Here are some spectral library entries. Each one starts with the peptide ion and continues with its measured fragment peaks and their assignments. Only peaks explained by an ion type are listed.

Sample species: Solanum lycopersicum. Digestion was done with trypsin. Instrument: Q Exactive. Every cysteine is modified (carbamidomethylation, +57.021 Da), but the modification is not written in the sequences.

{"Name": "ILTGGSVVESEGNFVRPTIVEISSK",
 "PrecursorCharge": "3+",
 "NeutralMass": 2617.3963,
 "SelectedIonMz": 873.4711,
 "mz": [129.102, 147.113, 159.076, 171.149, 185.165, 199.144, 199.181, 201.124, 213.160, 215.139, 216.097, 227.175, 234.145, 303.130, 321.178, 434.261, 563.302, 610.359, 662.371, 773.931, 774.435, 838.451, 867.807, 881.968, 937.494, 946.491, 973.554, 996.027, 1045.564, 1089.071, 1117.588, 1129.661, 1146.096, 1187.630, 1188.119, 1196.625, 1546.843, 1762.929, 1891.962],
 "rel": [0.13, 0.13, 0.09, 0.09, 0.15, 0.08, 1.00, 0.10, 0.60, 0.08, 0.08, 0.56, 0.20, 0.13, 0.34, 0.23, 0.14, 0.08, 0.08, 0.10, 0.11, 0.11, 0.08, 0.35, 0.08, 0.58, 0.11, 0.74, 0.27, 0.14, 0.17, 0.09, 0.38, 0.10, 0.18, 0.74, 0.12, 0.09, 0.07],
 "label": ["y_1-H2O", "y_1", "int TG", "int VV-CO", "int IV-CO", "int VV", "a_2", "int IS", "int IV", "int LT", "int TGG", "b_2", "y_2", "int TGGS", "y_3", "y_4", "y_5", "b_7-H2O", "y_6", "y_14^2", "y_14^2 isotope", "y_15^2", "parent-NH3^3", "y_16^2", "y_17-H2O^2", "y_17^2", "y_9", "y_18^2", "y_19^2", "y_20^2", "y_21^2", "y_10", "y_22^2", "y_23-H2O^2", "y_23-NH3^2", "y_23^2", "y_14", "y_16", "y_17"]}
Probability correct: 99%

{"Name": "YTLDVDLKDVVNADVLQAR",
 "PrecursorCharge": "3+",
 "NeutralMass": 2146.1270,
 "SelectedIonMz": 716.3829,
 "mz": [136.076, 158.092, 175.119, 186.088, 187.108, 187.144, 201.124, 215.103, 215.139, 229.118, 237.123, 246.156, 247.108, 265.118, 330.130, 330.167, 360.192, 374.216, 443.213, 472.240, 487.298, 493.230, 586.367, 664.372, 701.394, 720.914, 772.430, 869.445, 885.473, 886.473, 942.008, 985.542, 992.537, 1063.529, 1084.614, 1162.601, 1182.620, 1199.637, 1327.733],
 "rel": [1.00, 0.05, 0.13, 0.07, 0.09, 0.11, 0.06, 0.09, 0.06, 0.12, 0.61, 0.07, 0.28, 0.38, 0.17, 0.08, 0.06, 0.12, 0.13, 0.05, 0.32, 0.08, 0.39, 0.11, 0.39, 0.07, 0.28, 0.07, 0.10, 0.71, 0.10, 0.39, 0.05, 0.13, 0.21, 0.11, 0.05, 0.50, 0.20],
 "label": ["imm(Y)", "y_1-NH3", "y_1", "int NA", "int DV-CO", "int TL-CO", "int LD-CO", "int DV", "int TL", "int LD", "a_2", "y_2", "b_2-H2O", "b_2", "int DVD", "int TLD", "b_3-H2O", "y_3", "int LDVD", "int DLKD", "y_4", "b_4", "y_5", "y_12^2", "y_6", "y_13^2", "y_7", "y_8-NH3", "y_16^2", "y_8", "y_17^2", "y_9", "y_18^2", "b_9", "y_10", "b_10", "y_11-NH3", "y_11", "y_12"]}
Probability correct: 99%